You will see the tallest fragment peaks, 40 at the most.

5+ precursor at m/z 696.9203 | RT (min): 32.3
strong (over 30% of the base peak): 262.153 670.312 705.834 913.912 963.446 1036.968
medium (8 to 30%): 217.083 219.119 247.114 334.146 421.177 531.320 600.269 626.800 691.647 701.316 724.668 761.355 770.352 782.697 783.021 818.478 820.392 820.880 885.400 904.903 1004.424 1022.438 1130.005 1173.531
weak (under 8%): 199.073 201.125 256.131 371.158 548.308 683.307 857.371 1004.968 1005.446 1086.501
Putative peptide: ETASQTTSSEISSVM(ox)VGETEASSSSQDKDKDSR
Confidence: 0.90
Also possible: none
PTMs: oxidation on M15; Theoretical neutral mass: 3479.5329 Da; Precursor mass error: +9.2 ppm; From protein: Serine/threonine-protein phosphatase 4 regulatory subunit 2 (PPP4R2, Q9NY27); Location: 258-290; Precursor neutral mass: 3479.565 Da
Fragment matches: y(2) = 262.153 | y(11)^2 = 626.800 | y(12)^2 = 670.312 | y(13)^2 = 705.834 | y(14)^2 = 770.352 | y(15)^2 = 820.880 | y(16)^2 = 885.400 | y(17)^2 = 913.912 | y(18)^2 = 963.446 | y(19)^2 = 1036.968 | y(19)^3 = 691.647 | y(20)^2 = 1086.501 | y(20)^3 = 724.668 | y(21)^2 = 1130.005 | y(22)^2 = 1173.531 | y(22)^3 = 782.697 | y(23)^3 = 820.392 | b(10) = 1022.438 | y(14)-18^2 = 761.355 | y(17)-18^2 = 904.903 | y(19)-64^2 = 1004.968 | b(4)-18 = 371.158 | b(6)-18 = 600.269 | b(7)-18 = 701.316 | b(10)-18 = 1004.424 | internal SE-18 = 199.073 | internal IS = 201.125 | internal SE = 217.083 | internal VM(ox)-28 = 219.119 | internal VM(ox) = 247.114 | internal SVM(ox) = 334.146 | internal SSVM(ox) = 421.177

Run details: The sample was sourced from Homo sapiens. Digestion enzyme: trypsin. The spectra were recorded with HCD fragmentation.